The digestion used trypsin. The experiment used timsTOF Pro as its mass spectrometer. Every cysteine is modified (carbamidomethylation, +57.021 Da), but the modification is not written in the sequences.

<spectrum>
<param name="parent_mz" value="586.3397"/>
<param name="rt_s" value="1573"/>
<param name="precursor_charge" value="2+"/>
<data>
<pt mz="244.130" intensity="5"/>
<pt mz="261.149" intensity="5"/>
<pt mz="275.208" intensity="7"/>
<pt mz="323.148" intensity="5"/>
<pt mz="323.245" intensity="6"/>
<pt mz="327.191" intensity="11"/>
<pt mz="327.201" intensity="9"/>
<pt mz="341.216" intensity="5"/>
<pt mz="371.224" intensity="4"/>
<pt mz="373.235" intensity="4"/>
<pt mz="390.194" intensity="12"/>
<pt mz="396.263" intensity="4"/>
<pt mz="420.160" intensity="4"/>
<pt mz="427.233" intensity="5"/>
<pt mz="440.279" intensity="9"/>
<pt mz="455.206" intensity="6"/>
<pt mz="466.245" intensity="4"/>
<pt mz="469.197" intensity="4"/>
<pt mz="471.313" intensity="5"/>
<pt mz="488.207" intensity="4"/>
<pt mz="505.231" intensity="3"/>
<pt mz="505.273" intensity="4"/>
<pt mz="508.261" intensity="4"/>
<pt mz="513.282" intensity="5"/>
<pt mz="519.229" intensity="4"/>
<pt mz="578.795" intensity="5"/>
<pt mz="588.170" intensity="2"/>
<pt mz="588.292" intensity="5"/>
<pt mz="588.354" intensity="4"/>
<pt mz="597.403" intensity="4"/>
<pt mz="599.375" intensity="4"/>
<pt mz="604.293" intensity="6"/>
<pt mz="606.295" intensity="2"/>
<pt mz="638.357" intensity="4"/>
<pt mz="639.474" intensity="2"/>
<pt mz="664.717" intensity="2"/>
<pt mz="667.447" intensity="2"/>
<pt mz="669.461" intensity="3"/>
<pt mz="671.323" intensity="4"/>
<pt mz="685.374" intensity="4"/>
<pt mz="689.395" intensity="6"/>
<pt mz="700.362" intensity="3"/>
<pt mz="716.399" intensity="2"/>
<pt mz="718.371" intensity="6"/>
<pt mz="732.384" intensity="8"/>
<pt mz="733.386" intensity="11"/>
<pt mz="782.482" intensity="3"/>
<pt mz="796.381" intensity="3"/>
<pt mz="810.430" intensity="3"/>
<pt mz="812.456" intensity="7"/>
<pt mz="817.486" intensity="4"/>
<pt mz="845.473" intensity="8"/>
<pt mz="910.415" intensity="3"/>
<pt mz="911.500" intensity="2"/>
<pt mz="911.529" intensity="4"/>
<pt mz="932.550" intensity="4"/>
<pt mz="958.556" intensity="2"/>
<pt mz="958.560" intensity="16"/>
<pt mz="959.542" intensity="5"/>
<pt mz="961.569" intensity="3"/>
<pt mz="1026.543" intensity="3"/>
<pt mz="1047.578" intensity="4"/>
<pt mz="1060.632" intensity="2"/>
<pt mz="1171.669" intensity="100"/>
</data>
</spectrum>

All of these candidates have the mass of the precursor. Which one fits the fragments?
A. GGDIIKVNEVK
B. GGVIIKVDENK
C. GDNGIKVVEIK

The answer is B, GGVIIKVDENK. b and y ions matched to peaks: 1 for A, 12 for B and 1 for C.

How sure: near certain
Identified fragments:
390.194,y3
505.231,y4
604.293,y5
732.384,y6
845.473,y7
958.556,y8
327.201,b4
440.279,b5
667.447,b7
782.482,b8
911.529,b9
513.282,b10²⁺
244.130,y2-NH3
488.207,y4-NH3
1171.669,precursor